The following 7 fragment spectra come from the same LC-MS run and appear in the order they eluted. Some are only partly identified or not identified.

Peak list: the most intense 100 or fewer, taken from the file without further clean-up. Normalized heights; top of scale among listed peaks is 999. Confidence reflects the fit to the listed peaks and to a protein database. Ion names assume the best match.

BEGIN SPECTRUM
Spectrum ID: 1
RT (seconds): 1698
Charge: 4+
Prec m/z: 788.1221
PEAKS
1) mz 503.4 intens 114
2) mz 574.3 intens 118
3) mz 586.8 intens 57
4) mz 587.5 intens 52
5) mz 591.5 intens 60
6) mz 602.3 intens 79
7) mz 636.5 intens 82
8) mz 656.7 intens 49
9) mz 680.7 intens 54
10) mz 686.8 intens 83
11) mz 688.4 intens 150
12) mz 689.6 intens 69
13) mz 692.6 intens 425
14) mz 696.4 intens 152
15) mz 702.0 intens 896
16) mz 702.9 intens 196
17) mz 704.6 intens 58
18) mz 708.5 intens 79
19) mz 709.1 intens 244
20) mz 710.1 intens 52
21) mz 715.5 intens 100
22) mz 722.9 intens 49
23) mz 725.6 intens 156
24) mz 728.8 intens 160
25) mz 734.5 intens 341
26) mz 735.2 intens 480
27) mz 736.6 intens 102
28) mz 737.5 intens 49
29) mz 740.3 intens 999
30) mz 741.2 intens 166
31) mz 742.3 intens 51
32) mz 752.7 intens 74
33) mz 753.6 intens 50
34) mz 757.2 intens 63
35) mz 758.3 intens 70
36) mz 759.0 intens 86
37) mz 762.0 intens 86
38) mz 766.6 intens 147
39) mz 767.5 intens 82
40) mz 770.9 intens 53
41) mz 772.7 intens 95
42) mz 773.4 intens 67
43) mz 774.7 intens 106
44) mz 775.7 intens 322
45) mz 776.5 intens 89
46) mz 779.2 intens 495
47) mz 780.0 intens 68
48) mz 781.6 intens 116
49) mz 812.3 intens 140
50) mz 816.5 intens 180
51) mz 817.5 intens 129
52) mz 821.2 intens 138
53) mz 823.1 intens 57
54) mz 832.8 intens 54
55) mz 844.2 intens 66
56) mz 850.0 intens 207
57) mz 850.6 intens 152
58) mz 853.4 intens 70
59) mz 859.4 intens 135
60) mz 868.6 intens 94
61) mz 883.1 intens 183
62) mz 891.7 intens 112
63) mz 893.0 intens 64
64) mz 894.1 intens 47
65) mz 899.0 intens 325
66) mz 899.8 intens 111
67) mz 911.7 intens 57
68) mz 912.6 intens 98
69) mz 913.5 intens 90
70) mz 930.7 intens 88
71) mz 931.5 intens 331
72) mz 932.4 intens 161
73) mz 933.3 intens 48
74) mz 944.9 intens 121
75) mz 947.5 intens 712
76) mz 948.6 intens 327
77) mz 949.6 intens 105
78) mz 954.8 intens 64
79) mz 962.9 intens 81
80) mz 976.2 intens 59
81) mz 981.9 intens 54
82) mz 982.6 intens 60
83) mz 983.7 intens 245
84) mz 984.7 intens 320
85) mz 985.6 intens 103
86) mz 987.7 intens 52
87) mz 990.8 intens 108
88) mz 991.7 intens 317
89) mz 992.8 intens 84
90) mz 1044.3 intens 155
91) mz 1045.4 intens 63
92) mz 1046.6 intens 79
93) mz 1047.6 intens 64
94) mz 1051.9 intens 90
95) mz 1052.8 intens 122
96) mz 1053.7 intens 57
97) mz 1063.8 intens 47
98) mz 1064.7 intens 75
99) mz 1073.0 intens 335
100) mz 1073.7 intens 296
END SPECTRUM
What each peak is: 740.3 [y(20)+++] | 702.0 [b(18)+++] | 947.5 [y(9)] | 931.5 [b(8)] | 948.6 [y(9) 13C] | 899.0 [y(24)+++] | 984.7 [y(18)++] | 983.7 [b(17)++] | 816.5 [y(8) or b(7)] | 932.4 [b(8) 13C] | 688.4 [y(7)] | 574.3 [y(6)] | 503.4 [y(5)] | 891.7 [y(16)++] | 1051.9 [b(18)++] | 602.3 [b(5)] | 1046.6 [y(10)] | 689.6 [y(7) 13C] | 1047.6 [y(10) 13C]
Peptide call: STEHFLTDIHGEHEAFNHVMQNASGAIR via the M+1 peak (almost certain, 99%)
Molecular formula: C135H202N42O44S; Monoisotopic mass: 3147.4581 Da; Source protein: Fructose-1,6-bisphosphatase class 3 (fbp, A0AAC9W1U4)

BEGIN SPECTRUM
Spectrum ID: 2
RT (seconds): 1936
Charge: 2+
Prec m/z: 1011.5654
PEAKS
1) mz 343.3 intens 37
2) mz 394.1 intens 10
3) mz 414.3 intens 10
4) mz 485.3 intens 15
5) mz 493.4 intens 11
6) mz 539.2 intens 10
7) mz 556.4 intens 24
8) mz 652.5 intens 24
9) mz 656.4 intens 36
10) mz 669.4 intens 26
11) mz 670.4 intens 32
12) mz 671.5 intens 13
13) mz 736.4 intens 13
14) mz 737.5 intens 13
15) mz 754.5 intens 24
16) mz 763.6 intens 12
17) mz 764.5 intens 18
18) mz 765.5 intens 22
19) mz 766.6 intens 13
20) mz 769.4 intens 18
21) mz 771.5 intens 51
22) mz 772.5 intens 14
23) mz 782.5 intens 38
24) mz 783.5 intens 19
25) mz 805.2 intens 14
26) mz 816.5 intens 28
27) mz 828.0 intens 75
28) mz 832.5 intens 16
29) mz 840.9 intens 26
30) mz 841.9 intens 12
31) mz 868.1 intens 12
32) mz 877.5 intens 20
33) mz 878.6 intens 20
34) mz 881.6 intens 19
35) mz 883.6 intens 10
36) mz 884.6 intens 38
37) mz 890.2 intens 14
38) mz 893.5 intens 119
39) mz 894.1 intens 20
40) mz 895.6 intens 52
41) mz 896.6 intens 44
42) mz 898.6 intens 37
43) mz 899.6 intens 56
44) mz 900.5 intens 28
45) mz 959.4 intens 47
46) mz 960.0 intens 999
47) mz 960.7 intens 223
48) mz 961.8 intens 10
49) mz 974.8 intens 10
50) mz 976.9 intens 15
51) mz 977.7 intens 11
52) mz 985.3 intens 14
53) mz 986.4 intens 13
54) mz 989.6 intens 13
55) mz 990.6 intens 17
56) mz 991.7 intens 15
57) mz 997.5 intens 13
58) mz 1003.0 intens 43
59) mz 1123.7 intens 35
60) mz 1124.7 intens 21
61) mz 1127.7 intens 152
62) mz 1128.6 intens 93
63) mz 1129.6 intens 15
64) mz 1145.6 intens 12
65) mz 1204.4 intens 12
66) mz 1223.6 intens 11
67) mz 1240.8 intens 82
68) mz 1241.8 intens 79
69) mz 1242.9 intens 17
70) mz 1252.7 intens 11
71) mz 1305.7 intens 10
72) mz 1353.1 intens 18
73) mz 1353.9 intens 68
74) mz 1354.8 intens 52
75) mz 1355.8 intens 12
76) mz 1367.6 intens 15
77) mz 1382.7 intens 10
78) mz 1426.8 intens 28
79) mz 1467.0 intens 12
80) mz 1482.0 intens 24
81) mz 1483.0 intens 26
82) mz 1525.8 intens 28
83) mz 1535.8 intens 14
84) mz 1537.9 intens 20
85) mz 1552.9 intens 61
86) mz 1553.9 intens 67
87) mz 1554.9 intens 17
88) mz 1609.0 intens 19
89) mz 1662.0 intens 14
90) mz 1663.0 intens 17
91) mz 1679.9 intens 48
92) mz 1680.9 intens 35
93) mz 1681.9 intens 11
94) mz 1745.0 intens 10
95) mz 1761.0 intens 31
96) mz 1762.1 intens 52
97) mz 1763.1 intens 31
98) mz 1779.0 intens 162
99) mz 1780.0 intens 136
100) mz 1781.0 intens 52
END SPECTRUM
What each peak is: 1779.0 [b(17)] | 1127.7 [y(11)] | 1780.0 [b(17) 13C] | 1128.6 [y(11) 13C] | 1240.8 [y(12)] | 1241.8 [y(12) 13C] | 1353.9 [y(13)] | 1553.9 [y(15) 13C] | 1552.9 [y(15)] | 899.6 [y(9)] | 895.6 [b(8)] | 1354.8 [y(13) 13C] | 1762.1 [b(17)-NH3] | 771.5 [y(8)] | 1679.9 [b(16)] | 782.5 [b(7)] | 898.6 [y(17)++] | 343.3 [y(3)] | 1123.7 [b(10)] | 670.4 [y(7)] | 1763.1 [b(17)-NH3 13C] | 1761.0 [b(17)-H2O] | 900.5 [y(9) 13C] | 840.9 [y(16)++] | 669.4 [b(6)] | 1483.0 [y(14) 13C] | 556.4 [y(6)] | 1482.0 [y(14)] | 765.5 [b(7)-NH3] | 1124.7 [b(10) 13C] | 1537.9 [b(14)] | 878.6 [b(8)-NH3] | 783.5 [b(7) 13C] | 772.5 [y(8) 13C] | 671.5 [y(7) 13C] | 766.6 [b(7)-NH3 13C]
Peptide call: LLN[Deamidated]QAQLLLDQTNAAAVPK (more likely than not, 75%); or LLNQ[Deamidated]AQLLLDQTNAAAVPK (less likely, 15%); or LLNQAQ[Deamidated]LLLDQTNAAAVPK (less likely, 10%)

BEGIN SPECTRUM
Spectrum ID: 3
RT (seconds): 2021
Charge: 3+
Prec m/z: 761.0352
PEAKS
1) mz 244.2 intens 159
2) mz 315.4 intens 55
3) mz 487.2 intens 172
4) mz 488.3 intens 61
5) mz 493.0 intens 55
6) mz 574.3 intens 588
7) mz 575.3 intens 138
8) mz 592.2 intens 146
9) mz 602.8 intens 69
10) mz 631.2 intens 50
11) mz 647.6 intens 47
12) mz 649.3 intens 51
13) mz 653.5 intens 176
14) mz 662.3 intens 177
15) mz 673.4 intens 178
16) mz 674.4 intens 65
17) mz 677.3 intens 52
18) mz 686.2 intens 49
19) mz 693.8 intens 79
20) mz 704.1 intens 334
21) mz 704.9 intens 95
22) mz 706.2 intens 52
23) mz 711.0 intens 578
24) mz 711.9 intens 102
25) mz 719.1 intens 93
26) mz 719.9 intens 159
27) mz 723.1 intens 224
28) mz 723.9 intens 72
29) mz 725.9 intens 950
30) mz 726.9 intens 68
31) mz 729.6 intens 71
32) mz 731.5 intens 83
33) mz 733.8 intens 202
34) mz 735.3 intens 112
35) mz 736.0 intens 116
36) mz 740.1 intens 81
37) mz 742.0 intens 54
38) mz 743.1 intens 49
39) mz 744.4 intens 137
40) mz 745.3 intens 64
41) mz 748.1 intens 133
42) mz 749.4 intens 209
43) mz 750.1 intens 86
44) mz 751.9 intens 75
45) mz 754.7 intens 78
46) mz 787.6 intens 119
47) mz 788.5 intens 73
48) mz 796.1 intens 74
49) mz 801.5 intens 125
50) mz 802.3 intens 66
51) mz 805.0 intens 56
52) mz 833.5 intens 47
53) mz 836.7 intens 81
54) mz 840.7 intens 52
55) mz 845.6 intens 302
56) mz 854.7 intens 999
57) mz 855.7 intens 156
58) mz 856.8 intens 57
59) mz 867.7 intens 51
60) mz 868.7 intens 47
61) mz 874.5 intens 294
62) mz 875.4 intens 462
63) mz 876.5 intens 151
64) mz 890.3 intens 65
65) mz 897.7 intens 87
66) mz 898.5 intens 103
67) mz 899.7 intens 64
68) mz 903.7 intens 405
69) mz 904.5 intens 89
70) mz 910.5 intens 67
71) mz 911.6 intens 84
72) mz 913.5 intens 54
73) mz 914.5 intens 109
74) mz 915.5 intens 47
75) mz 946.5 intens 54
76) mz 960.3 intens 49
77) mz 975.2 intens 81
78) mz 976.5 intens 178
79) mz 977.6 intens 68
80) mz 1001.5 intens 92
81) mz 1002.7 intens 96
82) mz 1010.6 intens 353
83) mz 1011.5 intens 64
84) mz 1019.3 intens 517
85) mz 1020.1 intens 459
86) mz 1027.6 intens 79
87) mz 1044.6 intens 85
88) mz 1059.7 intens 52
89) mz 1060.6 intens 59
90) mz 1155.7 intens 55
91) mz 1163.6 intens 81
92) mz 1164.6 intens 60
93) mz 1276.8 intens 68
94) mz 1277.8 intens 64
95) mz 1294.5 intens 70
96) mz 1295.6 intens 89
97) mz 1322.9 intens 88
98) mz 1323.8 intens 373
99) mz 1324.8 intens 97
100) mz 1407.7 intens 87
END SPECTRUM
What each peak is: 854.7 [b(16)++] | 574.3 [y(6)] | 1019.3 [y(20)++ or b(20)++] | 875.4 [b(8)] | 1010.6 [b(20)-H2O++] | 704.1 [y(14)++ or b(13)++] | 845.6 [y(17)++] | 874.5 [y(9)] | 673.4 [y(7)] | 976.5 [b(9)] | 653.5 [y(13)++] | 487.2 [y(5)] | 244.2 [y(2)] | 876.5 [b(8) 13C] | 592.2 [b(5)] | 575.3 [y(6) 13C] | 744.4 [b(7)-H2O] | 748.1 [b(14)++] | 1407.7 [b(13)] | 1044.6 [y(11)] | 975.2 [b(19)-H2O++] | 1027.6 [y(11)-NH3] | 1294.5 [b(12)] | 602.8 [y(12)++] | 977.6 [b(9) 13C] | 674.4 [y(7) 13C] | 745.3 [b(7)-H2O 13C] | 488.3 [y(5) 13C] | 805.0 [b(15)++] | 946.5 [b(18)-H2O++] | 649.3 [b(6)] | 631.2 [b(6)-H2O]
Peptide call: MITDMGLLTTC[Carbamidomethyl]GLSNVSN[Deamidated]GAPK (highly likely, 95%)
Molecular formula: C94H161N25O34S3; Monoisotopic mass: 2280.0800 Da; Source protein: Carbon monoxide dehydrogenase (acsE, A0A0U3EME7)

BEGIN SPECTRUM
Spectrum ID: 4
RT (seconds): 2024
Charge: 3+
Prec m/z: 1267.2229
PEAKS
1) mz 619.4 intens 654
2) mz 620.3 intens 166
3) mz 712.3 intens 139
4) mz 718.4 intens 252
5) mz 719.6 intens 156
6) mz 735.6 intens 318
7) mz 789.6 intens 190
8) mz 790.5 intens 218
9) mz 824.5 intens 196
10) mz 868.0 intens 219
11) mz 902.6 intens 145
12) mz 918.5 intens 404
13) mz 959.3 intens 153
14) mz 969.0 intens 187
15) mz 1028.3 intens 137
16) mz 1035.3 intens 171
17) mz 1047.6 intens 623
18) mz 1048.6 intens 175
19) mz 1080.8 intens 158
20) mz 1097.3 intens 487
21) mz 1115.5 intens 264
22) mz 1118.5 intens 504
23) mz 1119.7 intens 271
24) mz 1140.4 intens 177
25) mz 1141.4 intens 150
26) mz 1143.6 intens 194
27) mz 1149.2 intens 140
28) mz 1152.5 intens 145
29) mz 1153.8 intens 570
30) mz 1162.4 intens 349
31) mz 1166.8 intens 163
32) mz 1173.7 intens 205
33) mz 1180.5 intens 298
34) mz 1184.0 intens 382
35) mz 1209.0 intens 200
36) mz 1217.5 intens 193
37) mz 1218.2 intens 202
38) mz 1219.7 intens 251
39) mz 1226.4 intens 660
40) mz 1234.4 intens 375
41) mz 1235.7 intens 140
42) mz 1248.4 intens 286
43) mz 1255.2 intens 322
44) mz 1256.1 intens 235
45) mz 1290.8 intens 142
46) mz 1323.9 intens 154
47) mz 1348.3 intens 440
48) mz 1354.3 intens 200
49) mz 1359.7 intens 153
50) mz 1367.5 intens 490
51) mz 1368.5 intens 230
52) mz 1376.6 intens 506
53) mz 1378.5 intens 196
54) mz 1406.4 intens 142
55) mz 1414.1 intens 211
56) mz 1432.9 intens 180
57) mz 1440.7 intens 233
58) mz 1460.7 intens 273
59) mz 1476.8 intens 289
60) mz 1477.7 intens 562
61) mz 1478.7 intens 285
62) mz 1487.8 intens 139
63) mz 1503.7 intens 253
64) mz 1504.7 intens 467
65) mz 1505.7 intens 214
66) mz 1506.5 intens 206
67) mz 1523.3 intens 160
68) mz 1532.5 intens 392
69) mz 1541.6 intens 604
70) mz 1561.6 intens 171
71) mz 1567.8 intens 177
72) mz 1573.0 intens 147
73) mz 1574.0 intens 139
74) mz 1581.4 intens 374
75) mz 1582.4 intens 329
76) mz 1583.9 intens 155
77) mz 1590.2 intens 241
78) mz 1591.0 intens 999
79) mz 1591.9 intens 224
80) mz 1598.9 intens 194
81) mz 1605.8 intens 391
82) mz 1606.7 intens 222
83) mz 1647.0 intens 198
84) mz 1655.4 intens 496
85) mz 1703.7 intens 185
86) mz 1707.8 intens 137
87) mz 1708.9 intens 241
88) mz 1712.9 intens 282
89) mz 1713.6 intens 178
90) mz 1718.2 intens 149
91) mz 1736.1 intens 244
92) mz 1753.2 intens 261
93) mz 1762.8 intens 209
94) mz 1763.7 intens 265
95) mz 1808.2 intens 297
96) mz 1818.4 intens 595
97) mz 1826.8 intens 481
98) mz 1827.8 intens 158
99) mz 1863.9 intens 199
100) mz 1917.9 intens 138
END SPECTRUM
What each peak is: 1591.0 [b(28)++] | 1226.4 [b(21)++] | 619.4 [y(5)] | 1047.6 [y(9)] | 1541.6 [y(27)++ or b(27)++] | 1477.7 [y(13)] | 1376.6 [b(24)++] | 1118.5 [y(10)] | 1655.4 [b(29)++] | 1097.3 [b(19)++] | 1826.8 [b(32)++] | 918.5 [y(8)] | 1184.0 [y(21)++] | 1478.7 [y(13) 13C] | 1712.9 [b(30)++] | 1460.7 [y(13)-NH3] | 1503.7 [b(13)] | 718.4 [y(6)] | 1219.7 [y(11)] | 969.0 [y(17)++] | 1703.7 [b(30)-H2O++] | 1048.6 [y(9) 13C] | 620.3 [y(5) 13C] | 1152.5 [b(20)-H2O++] | 1290.8 [b(22)++] | 1707.8 [y(15)]
Peptide call: MEQNVDETVKEEATEEQTTEEQ[Deamidated]TAEEAVEDVEK via the M+1 peak (more likely than not, 65%); or MEQNVDETVKEEATEEQTTEEQTAEEAVEDVEK via the M+2 peak (less likely, 15%); or MEQN[Deamidated]VDETVKEEATEEQTTEEQTAEEAVEDVEK via the M+1 peak (less likely, 5%)
Source protein: Protein GrpE (grpE, A0AAC9QU23)

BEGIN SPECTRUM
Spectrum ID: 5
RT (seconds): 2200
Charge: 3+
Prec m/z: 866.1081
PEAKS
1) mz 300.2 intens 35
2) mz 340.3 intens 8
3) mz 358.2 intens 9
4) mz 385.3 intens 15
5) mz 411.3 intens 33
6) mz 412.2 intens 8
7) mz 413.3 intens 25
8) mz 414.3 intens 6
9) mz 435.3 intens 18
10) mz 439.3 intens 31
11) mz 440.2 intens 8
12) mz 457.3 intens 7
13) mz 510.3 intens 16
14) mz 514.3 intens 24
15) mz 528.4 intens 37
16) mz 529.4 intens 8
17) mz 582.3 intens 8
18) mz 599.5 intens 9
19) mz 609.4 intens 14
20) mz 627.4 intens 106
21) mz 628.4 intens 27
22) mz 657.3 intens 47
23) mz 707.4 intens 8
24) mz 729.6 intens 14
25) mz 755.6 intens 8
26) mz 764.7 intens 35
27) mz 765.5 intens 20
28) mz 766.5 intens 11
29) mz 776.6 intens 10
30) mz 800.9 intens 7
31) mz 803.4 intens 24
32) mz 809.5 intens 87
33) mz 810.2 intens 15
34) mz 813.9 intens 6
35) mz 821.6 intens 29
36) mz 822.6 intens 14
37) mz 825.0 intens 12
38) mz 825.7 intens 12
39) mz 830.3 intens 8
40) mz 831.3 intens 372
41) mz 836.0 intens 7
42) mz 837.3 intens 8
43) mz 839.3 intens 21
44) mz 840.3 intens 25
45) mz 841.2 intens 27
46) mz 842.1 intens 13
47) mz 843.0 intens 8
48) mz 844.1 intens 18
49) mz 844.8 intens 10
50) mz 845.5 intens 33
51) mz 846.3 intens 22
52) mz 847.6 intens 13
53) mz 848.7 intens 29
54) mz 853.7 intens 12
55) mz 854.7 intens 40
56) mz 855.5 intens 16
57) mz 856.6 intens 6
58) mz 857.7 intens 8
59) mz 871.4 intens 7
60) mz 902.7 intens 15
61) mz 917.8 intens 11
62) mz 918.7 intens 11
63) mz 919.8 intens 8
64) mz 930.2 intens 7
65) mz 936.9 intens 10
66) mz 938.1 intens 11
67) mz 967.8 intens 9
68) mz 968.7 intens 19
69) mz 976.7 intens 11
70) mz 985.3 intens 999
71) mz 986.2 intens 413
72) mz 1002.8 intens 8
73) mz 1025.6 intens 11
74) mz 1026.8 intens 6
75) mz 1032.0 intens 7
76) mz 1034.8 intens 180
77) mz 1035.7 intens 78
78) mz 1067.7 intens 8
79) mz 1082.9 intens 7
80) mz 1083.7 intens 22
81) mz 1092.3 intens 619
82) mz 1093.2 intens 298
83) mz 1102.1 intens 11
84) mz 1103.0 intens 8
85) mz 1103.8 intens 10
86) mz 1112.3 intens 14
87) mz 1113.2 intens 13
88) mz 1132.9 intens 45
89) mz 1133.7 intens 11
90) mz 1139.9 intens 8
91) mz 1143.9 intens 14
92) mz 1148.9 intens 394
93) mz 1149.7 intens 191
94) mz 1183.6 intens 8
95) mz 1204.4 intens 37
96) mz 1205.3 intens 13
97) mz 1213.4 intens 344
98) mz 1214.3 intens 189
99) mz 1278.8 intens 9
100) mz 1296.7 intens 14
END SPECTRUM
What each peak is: 985.3 [y(18)++] | 1092.3 [y(20)++] | 1148.9 [y(21)++] | 1213.4 [y(22)++] | 1034.8 [y(19)++] | 627.4 [b(6)] | 809.5 [y(22)+++] | 657.3 [y(18)+++] | 528.4 [b(5)] | 1204.4 [y(22)-H2O++] | 300.2 [b(3)] | 411.3 [y(3)] | 628.4 [b(6) 13C] | 413.3 [b(4)] | 1083.7 [y(10)] | 412.2 [y(3) 13C] | 529.4 [b(5) 13C] | 414.3 [b(4) 13C]
Peptide call: AVEIDVPMVIAVC[Carbamidomethyl]DMGGNTVLVHR via the M+1 peak (highly likely, 90%)
Molecular formula: C111H187N31O34S3; Monoisotopic mass: 2594.3019 Da; Source protein: DNA polymerase III subunit delta (B2M23_15980, A0AAC9QWA2)

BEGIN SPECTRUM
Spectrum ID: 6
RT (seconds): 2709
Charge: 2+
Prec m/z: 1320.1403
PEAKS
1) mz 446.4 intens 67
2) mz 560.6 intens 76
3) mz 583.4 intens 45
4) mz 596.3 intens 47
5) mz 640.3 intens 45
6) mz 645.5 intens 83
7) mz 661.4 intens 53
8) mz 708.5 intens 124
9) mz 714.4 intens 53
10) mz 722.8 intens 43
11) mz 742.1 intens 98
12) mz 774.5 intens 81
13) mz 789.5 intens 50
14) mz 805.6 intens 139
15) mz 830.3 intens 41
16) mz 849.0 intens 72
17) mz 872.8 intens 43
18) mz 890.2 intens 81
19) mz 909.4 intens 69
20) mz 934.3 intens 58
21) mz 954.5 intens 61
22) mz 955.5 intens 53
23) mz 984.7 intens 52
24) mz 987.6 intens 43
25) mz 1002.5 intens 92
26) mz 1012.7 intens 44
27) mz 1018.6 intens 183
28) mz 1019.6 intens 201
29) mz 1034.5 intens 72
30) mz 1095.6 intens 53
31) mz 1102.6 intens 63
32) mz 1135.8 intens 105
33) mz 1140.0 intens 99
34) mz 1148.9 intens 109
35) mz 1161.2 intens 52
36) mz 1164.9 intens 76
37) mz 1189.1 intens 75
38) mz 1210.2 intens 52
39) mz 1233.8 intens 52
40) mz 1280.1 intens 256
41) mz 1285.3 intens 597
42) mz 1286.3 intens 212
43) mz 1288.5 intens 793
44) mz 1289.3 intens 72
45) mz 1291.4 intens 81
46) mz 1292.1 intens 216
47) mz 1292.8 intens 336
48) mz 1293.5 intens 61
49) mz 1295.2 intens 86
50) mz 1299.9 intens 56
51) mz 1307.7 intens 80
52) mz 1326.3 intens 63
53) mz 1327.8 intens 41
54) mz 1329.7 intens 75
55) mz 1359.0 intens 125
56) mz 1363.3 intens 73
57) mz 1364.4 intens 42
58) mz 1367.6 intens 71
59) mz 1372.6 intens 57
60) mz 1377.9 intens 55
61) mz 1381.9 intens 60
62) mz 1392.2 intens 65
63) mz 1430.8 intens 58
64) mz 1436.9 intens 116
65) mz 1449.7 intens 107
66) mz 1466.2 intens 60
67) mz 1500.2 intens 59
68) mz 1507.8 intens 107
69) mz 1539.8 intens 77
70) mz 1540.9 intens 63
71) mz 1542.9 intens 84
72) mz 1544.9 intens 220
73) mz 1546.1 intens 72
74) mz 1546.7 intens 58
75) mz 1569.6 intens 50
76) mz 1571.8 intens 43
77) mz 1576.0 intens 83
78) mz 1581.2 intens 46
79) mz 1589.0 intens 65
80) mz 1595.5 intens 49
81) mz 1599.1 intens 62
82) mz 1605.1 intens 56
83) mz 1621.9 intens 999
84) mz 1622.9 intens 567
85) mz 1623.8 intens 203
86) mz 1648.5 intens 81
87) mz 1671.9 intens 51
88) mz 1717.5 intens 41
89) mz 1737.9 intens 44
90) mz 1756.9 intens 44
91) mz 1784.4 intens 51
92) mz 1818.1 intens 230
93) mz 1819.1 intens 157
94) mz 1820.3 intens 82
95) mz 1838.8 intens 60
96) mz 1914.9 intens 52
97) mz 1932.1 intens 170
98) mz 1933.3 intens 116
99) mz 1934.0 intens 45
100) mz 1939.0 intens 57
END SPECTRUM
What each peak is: 1621.9 [y(14)] | 1622.9 [y(14) 13C] | 1818.1 [y(16)] | 1018.6 [b(9)] | 1932.1 [y(17)] | 1819.1 [y(16) 13C] | 805.6 [b(7)-NH3] | 708.5 [b(6)] | 1933.3 [y(17) 13C] | 1507.8 [y(13)-NH3] | 1135.8 [y(10)] | 774.5 [y(7)] | 1034.5 [y(9)] | 446.4 [y(4)] | 1377.9 [y(12)]
Peptide call: M[Oxidation]N[Deamidated]GQIFNPVPFEITMETLNDALK (about even, 60%)

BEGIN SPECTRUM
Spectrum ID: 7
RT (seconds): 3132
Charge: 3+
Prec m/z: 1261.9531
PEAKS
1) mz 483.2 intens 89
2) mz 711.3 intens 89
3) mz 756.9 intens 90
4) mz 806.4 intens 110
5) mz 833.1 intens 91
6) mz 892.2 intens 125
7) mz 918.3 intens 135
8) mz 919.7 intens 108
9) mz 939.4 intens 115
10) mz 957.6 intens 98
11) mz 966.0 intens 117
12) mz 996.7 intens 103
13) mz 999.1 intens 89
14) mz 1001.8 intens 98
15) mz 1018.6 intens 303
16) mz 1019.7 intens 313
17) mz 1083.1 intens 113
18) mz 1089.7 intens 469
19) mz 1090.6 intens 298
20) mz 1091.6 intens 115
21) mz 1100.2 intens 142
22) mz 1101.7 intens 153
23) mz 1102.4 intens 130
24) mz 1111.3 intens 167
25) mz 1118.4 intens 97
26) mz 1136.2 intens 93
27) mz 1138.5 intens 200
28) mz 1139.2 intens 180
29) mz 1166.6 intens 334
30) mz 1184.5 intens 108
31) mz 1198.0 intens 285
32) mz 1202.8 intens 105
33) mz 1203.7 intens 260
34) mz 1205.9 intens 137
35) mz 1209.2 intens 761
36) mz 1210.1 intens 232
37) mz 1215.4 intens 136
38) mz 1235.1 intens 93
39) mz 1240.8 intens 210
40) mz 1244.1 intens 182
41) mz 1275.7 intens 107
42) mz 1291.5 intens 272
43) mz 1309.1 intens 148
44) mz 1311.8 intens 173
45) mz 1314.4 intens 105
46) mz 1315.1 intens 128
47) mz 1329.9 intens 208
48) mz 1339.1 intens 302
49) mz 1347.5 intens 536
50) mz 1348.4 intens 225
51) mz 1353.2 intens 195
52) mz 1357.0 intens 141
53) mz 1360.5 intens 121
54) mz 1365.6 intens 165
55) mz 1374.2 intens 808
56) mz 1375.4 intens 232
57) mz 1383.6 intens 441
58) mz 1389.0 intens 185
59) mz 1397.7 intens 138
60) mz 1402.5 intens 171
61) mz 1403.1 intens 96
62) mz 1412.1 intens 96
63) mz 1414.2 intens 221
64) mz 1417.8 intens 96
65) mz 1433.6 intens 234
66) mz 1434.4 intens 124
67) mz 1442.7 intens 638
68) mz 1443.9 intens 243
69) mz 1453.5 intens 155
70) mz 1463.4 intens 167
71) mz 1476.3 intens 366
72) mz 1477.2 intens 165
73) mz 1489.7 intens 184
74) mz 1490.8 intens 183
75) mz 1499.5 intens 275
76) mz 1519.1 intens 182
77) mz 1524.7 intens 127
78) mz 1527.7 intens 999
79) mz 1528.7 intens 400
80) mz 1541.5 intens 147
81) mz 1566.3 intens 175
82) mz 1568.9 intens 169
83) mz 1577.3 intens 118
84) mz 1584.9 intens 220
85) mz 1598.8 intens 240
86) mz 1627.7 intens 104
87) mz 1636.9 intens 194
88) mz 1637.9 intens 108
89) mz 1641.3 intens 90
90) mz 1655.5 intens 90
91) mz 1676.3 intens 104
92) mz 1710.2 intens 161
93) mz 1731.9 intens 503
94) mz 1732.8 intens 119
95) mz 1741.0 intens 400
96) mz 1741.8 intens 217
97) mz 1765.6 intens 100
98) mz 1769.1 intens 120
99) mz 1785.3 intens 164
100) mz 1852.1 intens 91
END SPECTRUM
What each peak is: 1527.7 [y(30)++] | 1374.2 [b(27)-H2O++] | 1442.7 [y(28)++] | 1347.5 [b(26)++] | 1731.9 [b(34)-H2O++] | 1089.7 [y(11)] | 1383.6 [b(27)++ or b(14)-H2O] | 1741.0 [b(34)++] | 1476.3 [b(29)++] | 1018.6 [y(10)] | 1090.6 [y(11) 13C] | 1198.0 [b(23)++] | 1499.5 [y(29)++] | 1414.2 [y(27)++] | 1636.9 [y(16)] | 1489.7 [y(15)] | 1490.8 [y(15) 13C] | 919.7 [y(26)+++] | 1637.9 [y(16) 13C] | 1202.8 [y(12)] | 957.6 [b(18)-H2O++] | 1852.1 [y(19)] | 1641.3 [y(32)++] | 711.3 [b(7)-H2O]
Peptide call: LTEGTNIGIGAQN[Deamidated]MHYETSGAFTGEIAGEMLTAIGVK via the M+1 peak (about even, 60%); or LTEGTNIGIGAQ[Deamidated]NMHYETSGAFTGEIAGEMLTAIGVK via the M+1 peak (less likely, 25%)

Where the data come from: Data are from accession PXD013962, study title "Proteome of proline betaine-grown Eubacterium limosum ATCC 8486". The analysed material came from Eubacterium limosum. Experimental condition: strain: ATCC 8486; material: cells; medium: defined medium with 50 mM proline betaine; treatment: growth substrate proline betaine. Proteolysis: trypsin. Spectra from Orbitrap Fusion. Expect fragment mass errors of up to 0.5 m/z.